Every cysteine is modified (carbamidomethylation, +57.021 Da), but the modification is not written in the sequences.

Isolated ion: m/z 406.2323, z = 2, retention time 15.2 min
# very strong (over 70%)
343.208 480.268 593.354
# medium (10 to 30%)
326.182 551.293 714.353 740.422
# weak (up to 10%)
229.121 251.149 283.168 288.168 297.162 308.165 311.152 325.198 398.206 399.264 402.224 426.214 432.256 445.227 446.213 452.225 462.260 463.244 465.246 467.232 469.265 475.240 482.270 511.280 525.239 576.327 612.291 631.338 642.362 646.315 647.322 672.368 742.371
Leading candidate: AFLHPAR
Estimated probability: 99%
Next best: nothing close
PTMs: none
Molecular formula: C38H58N12O8
Calculated mass: 810.4501 Da
Mass error: -0.0 ppm
Precursor neutral mass: 810.450 Da
Order not fixed by the main ion series: P5-R7
Identified fragments:
480.268 y4
343.208 y3
593.354 y5
326.182 y3-NH3
740.422 y6
463.244 y4-NH3
251.149 int(LH)
462.260 y4-H2O
576.327 y5-NH3
325.198 y3-H2O

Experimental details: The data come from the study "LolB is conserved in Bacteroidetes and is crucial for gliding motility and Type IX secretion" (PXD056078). The biological source of the sample is Flavobacterium johnsoniae. Digestion enzyme: trypsin. The instrument used was timsTOF Pro.